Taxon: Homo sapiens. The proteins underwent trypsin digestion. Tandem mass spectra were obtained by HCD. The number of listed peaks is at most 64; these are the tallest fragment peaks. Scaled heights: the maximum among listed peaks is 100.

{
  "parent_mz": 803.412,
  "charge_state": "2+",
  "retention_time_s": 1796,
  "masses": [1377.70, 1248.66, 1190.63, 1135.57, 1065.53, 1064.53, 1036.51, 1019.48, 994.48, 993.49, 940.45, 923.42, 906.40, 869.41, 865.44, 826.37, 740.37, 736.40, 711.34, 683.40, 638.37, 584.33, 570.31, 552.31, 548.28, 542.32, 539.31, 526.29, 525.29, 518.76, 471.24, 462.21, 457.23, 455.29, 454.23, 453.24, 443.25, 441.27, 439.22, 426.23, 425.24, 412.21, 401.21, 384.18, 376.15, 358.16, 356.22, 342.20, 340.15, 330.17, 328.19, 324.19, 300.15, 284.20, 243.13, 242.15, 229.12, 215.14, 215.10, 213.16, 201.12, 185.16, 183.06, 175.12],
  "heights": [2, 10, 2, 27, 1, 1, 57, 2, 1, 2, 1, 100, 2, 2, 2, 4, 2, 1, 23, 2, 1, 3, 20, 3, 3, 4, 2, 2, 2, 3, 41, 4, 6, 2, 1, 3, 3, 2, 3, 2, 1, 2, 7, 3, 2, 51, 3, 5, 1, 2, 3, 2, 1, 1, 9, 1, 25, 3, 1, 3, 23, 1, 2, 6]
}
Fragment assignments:
m/z 175.12: y1
m/z 401.21: y3
m/z 548.28: y4
m/z 711.34: y5
m/z 826.37: y6
m/z 923.42: y7
m/z 462.21: y7(2+)
m/z 1036.51: y8
m/z 518.76: y8(2+)
m/z 1135.57: y9
m/z 1248.66: y10
m/z 1377.70: y11
m/z 229.12: b2
m/z 358.16: b3
m/z 471.24: b4
m/z 570.31: b5
m/z 906.40: y7-NH3
m/z 1019.48: y8-NH3
m/z 340.15: b3-H2O
m/z 453.24: b4-H2O
m/z 552.31: b5-H2O
m/z 201.12: a2
m/z 330.17: a3
m/z 443.25: a4
m/z 542.32: a5
m/z 185.16: int(LV-CO)
m/z 213.16: int(LV)
m/z 215.14: int(LQ[Deamidated]-CO)
m/z 243.13: int(LQ[Deamidated])
m/z 342.20: int(Q[Deamidated]LV)
m/z 356.22: int(LQ[Deamidated]L)
m/z 376.15: int(PDY)
m/z 425.24: int(VLPD)
m/z 455.29: int(LQ[Deamidated]LV)
Sequence: DLQ[Deamidated]LVLPDYFPER, probability 99%
Modified residues: deamidation on Q3; Elemental formula: C75H112N16O23; Backbone bonds with an ion: 10 of 12; Protein: BTB/POZ domain-containing protein KCTD12 (KCTD12, Q96CX2); Taxon: Homo sapiens